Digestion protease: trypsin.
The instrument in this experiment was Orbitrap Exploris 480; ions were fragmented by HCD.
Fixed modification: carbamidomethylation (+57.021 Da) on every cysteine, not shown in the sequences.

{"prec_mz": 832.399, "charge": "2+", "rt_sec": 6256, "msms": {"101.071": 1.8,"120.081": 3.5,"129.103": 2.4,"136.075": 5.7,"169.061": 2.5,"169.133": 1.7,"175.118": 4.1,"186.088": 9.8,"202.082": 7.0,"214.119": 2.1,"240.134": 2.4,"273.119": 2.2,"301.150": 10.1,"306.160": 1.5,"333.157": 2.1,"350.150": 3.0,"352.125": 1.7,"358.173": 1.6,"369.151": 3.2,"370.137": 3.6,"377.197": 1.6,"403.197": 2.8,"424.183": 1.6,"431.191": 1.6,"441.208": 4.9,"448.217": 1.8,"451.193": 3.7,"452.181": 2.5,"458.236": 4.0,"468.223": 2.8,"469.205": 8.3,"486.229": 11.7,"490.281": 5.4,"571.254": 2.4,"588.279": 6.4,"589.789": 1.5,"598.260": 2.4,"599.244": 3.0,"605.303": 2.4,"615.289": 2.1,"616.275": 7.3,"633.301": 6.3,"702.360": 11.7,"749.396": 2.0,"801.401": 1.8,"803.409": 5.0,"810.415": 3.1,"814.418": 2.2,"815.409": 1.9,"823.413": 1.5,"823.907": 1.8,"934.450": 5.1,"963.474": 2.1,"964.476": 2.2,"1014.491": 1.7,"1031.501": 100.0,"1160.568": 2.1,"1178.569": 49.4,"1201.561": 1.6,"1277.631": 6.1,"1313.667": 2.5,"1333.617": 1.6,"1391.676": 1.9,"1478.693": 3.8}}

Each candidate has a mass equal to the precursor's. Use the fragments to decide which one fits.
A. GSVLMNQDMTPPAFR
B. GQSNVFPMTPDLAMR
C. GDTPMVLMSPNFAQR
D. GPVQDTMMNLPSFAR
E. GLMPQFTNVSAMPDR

Option B: GQSNVFPMTPDLAMR.

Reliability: 99%
Annotation:
- immonium Q, 101.071
- immonium F, 120.081
- b2-NH3, 169.061
- y1, 175.118
- b2, 186.088
- int SN, 202.082
- int NV, 214.119
- b3, 273.119
- int SNV, 301.150
- y2, 306.160
- b4-H2O, 369.151
- b4-NH3, 370.137
- y3, 377.197
- int SNVF, 448.217
- a5, 458.236
- b5-H2O, 468.223
- b5-NH3, 469.205
- b5, 486.229
- y4, 490.281
- y5-NH3, 588.279
- y10(2+), 589.789
- y5, 605.303
- b6-H2O, 615.289
- b6-NH3, 616.275
- b6, 633.301
- y6, 702.360
- y7, 803.409
- y8, 934.450
- y9, 1031.501
- y10-H2O, 1160.568
- y10, 1178.569
- y11, 1277.631
- y12, 1391.676